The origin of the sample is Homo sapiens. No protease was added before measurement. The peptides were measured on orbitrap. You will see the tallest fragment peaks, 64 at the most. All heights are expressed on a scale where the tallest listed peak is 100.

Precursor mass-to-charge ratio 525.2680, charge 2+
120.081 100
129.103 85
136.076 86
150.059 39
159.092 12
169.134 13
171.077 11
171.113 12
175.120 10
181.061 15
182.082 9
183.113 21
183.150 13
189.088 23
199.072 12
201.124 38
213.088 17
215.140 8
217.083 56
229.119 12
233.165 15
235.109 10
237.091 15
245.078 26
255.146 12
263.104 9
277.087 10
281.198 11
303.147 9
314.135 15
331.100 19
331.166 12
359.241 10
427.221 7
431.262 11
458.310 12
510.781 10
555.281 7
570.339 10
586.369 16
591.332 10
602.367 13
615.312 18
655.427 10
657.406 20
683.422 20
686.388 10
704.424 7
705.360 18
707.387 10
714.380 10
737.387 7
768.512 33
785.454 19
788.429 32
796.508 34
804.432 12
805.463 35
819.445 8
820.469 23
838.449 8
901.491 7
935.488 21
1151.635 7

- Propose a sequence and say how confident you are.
  DETIRVVSM
Conf.: 0.99

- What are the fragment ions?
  [(150.059, "y1+"), (217.083, "a2+"), (237.091, "y2+"), (245.078, "b2+"), (591.332, "y5+"), (615.312, "b5+"), (686.388, "a6+"), (714.380, "b6+"), (788.429, "y7-NH3+"), (805.463, "y7+")]
Likely also present: EVYAQVARL, 2+, precursor 524.79. Ions: b2+ 229.119, y3+ 359.241, y4+ 458.310, y5+ 586.369, y6+ 657.406, y7+ 820.469